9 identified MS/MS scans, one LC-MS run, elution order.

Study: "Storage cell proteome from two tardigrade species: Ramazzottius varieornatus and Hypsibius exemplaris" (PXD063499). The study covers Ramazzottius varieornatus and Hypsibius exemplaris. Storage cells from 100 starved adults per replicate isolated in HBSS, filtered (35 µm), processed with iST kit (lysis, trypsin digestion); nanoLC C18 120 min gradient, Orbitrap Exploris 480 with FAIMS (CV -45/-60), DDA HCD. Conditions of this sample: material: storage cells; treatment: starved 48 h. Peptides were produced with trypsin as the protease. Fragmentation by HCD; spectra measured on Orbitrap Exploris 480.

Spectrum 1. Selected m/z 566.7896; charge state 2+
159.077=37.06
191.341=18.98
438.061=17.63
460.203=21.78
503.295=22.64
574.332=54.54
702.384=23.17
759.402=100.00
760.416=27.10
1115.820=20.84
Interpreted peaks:
m/z 159.077: b2
m/z 503.295: y4
m/z 574.332: y5
m/z 702.384: y6
Proposed sequence: TGSQGQATQVR
P(correct): 0.99
PTMs: none
Molecular formula: C44H77N17O18

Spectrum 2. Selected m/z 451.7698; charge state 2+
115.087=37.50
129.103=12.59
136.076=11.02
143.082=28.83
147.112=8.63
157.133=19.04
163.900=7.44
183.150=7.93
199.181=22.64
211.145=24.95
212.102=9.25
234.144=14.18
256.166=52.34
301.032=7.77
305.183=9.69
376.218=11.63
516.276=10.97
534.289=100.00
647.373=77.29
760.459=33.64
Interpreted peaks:
m/z 115.087: a2
m/z 129.103: y1-H2O
m/z 143.082: b2
m/z 147.112: y1
m/z 234.144: y2
m/z 256.166: b3
m/z 305.183: y3
m/z 376.218: y4
m/z 516.276: y6-H2O
m/z 534.289: y6
m/z 647.373: y7
m/z 760.459: y8
Proposed sequence: AALLGTAASK
P(correct): 0.99
PTMs: none
Molecular formula: C39H71N11O13
Source protein: Rho GDP-dissociation inhibitor 3 (BV898_12463, A0A1W0WDG5)

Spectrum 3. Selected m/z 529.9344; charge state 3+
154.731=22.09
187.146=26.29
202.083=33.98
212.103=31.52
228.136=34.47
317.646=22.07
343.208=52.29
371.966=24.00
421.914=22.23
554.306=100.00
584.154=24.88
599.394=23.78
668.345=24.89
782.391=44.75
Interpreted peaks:
m/z 202.083: b2
m/z 212.103: internal NP
m/z 343.208: y3
m/z 554.306: y5
m/z 668.345: y6
m/z 782.391: y7
Proposed sequence: NSLSYLQNNPNPAR
P(correct): 0.90
PTMs: none
Molecular formula: C67H106N22O23
Source protein: DUF19 domain-containing protein (BV898_04186, A0A1W0X391)

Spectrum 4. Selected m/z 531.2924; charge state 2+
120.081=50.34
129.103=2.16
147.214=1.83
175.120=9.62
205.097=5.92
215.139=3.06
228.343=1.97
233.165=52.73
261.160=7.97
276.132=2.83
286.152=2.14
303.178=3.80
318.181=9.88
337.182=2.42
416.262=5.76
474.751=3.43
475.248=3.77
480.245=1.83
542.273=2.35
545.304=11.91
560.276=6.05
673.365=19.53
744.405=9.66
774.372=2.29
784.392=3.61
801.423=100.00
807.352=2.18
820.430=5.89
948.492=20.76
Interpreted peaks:
m/z 120.081: immonium F
m/z 175.120: y1
m/z 205.097: internal FG
m/z 233.165: a2
m/z 261.160: b2
m/z 276.132: internal FGA
m/z 286.152: y2-NH3
m/z 303.178: y2
m/z 318.181: b3
m/z 337.182: y5 2+
m/z 416.262: y3
m/z 474.751: y8 2+
m/z 475.248: y8 2+ iso1
m/z 545.304: y4
m/z 673.365: y5
m/z 744.405: y6
m/z 784.392: y7-NH3
m/z 801.423: y7
m/z 948.492: y8
Proposed sequence: LFGAQEIQR
P(correct): 0.99
PTMs: none
Molecular formula: C47H76N14O14
Source protein: Spectrin alpha chain (BV898_12492, A0A1W0WDJ5)

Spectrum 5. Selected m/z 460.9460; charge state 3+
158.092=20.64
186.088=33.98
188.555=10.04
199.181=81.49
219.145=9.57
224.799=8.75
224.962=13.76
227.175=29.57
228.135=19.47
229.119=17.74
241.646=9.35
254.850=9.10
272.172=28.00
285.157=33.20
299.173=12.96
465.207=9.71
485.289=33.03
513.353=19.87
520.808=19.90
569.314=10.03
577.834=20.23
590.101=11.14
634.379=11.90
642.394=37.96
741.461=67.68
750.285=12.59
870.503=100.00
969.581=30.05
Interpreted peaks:
m/z 158.092: y1-NH3
m/z 186.088: internal NA
m/z 199.181: a2
m/z 227.175: b2
m/z 228.135: internal LN
m/z 229.119: internal VE
m/z 272.172: y2
m/z 285.157: internal NAV
m/z 299.173: internal LNA
m/z 485.289: y8 2+
m/z 513.353: y4
m/z 520.808: y9 2+
m/z 569.314: y10-NH3 2+
m/z 577.834: y10 2+
m/z 634.379: y11 2+
m/z 642.394: y5
m/z 741.461: y6
m/z 870.503: y7
m/z 969.581: y8
Proposed sequence: ILNAVEVEIKPR
P(correct): 0.99
PTMs: none
Molecular formula: C62H109N17O18
Source protein: Dolichyl-diphosphooligosaccharide--protein glycosyltransferase subunit 1 (BV898_02239, A0A1W0X928)

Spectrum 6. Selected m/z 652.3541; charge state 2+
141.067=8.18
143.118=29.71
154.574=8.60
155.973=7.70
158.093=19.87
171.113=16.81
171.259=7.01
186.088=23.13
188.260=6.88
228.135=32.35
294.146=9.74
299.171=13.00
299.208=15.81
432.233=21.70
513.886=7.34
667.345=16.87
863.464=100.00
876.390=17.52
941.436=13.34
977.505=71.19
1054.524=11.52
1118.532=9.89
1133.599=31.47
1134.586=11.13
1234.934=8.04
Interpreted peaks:
m/z 143.118: a2
m/z 158.093: y1-NH3
m/z 171.113: b2
m/z 228.135: b3
m/z 432.233: y7 2+
m/z 667.345: y5
m/z 863.464: y7
m/z 977.505: y8
m/z 1133.599: y10
Proposed sequence: AVGVNPVETYVR
P(correct): 0.90
PTMs: none
Molecular formula: C58H94N16O18
Source protein: Quinone oxidoreductase (BV898_05873, A0A1W0WXZ2)

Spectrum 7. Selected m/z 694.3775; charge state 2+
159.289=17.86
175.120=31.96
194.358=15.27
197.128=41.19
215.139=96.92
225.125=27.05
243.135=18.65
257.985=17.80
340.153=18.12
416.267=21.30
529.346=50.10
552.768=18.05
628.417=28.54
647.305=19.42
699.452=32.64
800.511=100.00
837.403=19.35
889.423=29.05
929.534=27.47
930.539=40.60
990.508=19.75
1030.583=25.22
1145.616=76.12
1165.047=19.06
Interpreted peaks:
m/z 175.120: y1
m/z 215.139: a2
m/z 225.125: b2-H2O
m/z 243.135: b2
m/z 340.153: b3-H2O
m/z 416.267: y3
m/z 529.346: y4
m/z 628.417: y5
m/z 699.452: y6
m/z 800.511: y7
m/z 929.534: y8
m/z 1030.583: y9
m/z 1145.616: y10
Proposed sequence: EIDTETAVLIQR
P(correct): 0.99
PTMs: none
Molecular formula: C59H102N16O22
Source protein: Vitellogenin (RvY_01073-1, A0A1D1UL42)

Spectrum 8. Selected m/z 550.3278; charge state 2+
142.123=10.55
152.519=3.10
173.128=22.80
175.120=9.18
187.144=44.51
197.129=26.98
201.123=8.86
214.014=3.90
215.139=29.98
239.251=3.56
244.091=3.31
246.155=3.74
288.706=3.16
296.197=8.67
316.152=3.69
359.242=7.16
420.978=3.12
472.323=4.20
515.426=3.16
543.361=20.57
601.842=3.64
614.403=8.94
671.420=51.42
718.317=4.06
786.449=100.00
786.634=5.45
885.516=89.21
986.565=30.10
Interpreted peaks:
m/z 173.128: internal TV-CO
m/z 175.120: y1
m/z 187.144: a2
m/z 197.129: b2-H2O
m/z 201.123: internal TV
m/z 215.139: b2
m/z 244.091: internal DGA
m/z 246.155: y2
m/z 296.197: b3-H2O
m/z 316.152: internal TVD
m/z 359.242: y3
m/z 472.323: y4
m/z 543.361: y5
m/z 614.403: y6
m/z 671.420: y7
m/z 786.449: y8
m/z 885.516: y9
m/z 986.565: y10
Proposed sequence: ITVDGAALLAR
P(correct): 0.99
PTMs: none
Molecular formula: C48H86N14O15
Source protein: Protein quiver (BV898_01068, A0A1W0XD37)

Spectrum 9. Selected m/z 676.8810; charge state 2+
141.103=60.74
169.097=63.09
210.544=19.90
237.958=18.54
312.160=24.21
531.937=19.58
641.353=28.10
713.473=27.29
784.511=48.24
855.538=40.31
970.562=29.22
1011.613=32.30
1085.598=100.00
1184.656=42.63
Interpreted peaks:
m/z 141.103: a2
m/z 169.097: b2
m/z 641.353: y12 2+
m/z 713.473: y6
m/z 784.511: y7
m/z 855.538: y8
m/z 970.562: y9
m/z 1085.598: y10
m/z 1184.656: y11
Proposed sequence: APVDDAALILQAR
P(correct): 0.99
PTMs: none
Molecular formula: C59H101N17O19
Source protein: Protein transport protein SEC23 (BV898_07211, A0A1W0WUA1)